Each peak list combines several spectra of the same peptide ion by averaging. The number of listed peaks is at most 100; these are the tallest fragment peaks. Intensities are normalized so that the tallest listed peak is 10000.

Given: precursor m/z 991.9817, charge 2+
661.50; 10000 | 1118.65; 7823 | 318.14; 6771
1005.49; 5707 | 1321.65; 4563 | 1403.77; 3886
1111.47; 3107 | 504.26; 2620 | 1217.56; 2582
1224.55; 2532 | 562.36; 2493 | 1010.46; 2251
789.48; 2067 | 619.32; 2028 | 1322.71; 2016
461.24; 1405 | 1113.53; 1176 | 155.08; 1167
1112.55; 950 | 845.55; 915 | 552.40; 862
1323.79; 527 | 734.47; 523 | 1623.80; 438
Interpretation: MMPGYVSVLESNLTAQDK (confidence 0.90)
Modified residues: none
Bond coverage: 8 of 17
From protein: Aerobic respiration control sensor protein ArcB (arcB, P0AEC3)
Residues whose order the peaks leave open: M1-P3, G4-Y5, V6-S7, E10-S11, N12-L13, A15-K18
Matched peaks: 461.24 [y4], 552.40 [a5], 562.36 [y5], 789.48 [y7], 1005.49 [y9], 1118.65 [y10], 1217.56 [y11], 1403.77 [y13], 1623.80 [y15]

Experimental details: Sample from Escherichia coli. The fragments were produced by HCD. The fragment scans are low resolution (about ±0.5 m/z).